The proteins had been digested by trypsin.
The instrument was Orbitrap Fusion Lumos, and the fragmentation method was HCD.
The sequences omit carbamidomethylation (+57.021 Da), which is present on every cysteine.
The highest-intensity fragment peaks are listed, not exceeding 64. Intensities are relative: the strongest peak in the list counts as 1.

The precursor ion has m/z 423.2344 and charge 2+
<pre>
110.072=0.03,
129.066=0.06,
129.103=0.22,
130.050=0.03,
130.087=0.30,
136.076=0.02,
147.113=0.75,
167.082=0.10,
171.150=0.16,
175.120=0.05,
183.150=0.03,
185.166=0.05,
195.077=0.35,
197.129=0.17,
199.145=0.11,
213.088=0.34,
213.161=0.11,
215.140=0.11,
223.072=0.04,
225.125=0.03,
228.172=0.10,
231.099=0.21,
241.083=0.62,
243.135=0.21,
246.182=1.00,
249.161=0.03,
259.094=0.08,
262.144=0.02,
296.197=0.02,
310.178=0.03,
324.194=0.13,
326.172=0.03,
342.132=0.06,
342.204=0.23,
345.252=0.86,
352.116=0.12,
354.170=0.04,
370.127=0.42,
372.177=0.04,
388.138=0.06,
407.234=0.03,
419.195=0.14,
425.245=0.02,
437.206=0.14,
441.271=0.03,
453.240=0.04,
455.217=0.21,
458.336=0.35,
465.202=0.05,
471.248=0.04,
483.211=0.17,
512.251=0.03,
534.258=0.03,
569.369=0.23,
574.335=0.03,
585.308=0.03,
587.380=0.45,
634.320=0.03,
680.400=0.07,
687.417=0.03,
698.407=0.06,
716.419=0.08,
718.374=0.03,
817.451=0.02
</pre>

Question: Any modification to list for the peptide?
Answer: Modifications to report: none.

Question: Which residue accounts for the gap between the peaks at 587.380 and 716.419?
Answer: gap=129.039; residue=glutamate (E); residue mass=129.043

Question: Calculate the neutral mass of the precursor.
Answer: Subtract 1.00728 from the m/z and multiply the result by 2: 844.454 Da.

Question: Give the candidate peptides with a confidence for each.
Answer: EEEIVVK
Reliability: 99%

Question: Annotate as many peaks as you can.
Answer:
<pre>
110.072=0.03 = n/a,
129.066=0.06 = n/a,
129.103=0.22 = y1-H2O,
130.050=0.03 = n/a,
130.087=0.30 = y1-NH3,
136.076=0.02 = n/a,
147.113=0.75 = y1,
167.082=0.10 = n/a,
171.150=0.16 = internal-VV-CO,
175.120=0.05 = n/a,
183.150=0.03 = n/a,
185.166=0.05 = internal-IV-CO,
195.077=0.35 = n/a,
197.129=0.17 = n/a,
199.145=0.11 = internal-VV,
213.088=0.34 = n/a,
213.161=0.11 = internal-IV,
215.140=0.11 = internal-EI-CO,
223.072=0.04 = n/a,
225.125=0.03 = internal-EI-H2O,
228.172=0.10 = y2-H2O,
231.099=0.21 = a2,
241.083=0.62 = b2-H2O,
243.135=0.21 = internal-EI,
246.182=1.00 = y2,
249.161=0.03 = n/a,
259.094=0.08 = b2,
262.144=0.02 = n/a,
296.197=0.02 = n/a,
310.178=0.03 = n/a,
324.194=0.13 = internal-EIV-H2O,
326.172=0.03 = n/a,
342.132=0.06 = n/a,
342.204=0.23 = internal-EIV,
345.252=0.86 = y3,
352.116=0.12 = n/a,
354.170=0.04 = internal-EEI-H2O,
370.127=0.42 = b3-H2O,
372.177=0.04 = internal-EEI,
388.138=0.06 = b3,
407.234=0.03 = n/a,
419.195=0.14 = n/a,
425.245=0.02 = n/a,
437.206=0.14 = n/a,
441.271=0.03 = internal-EIVV,
453.240=0.04 = n/a,
455.217=0.21 = n/a,
458.336=0.35 = y4,
465.202=0.05 = n/a,
471.248=0.04 = internal-EEIV,
483.211=0.17 = b4-H2O,
512.251=0.03 = n/a,
534.258=0.03 = n/a,
569.369=0.23 = y5-H2O,
574.335=0.03 = n/a,
585.308=0.03 = n/a,
587.380=0.45 = y5,
634.320=0.03 = n/a,
680.400=0.07 = n/a,
687.417=0.03 = n/a,
698.407=0.06 = y6-H2O,
716.419=0.08 = y6,
718.374=0.03 = n/a,
817.451=0.02 = n/a
</pre>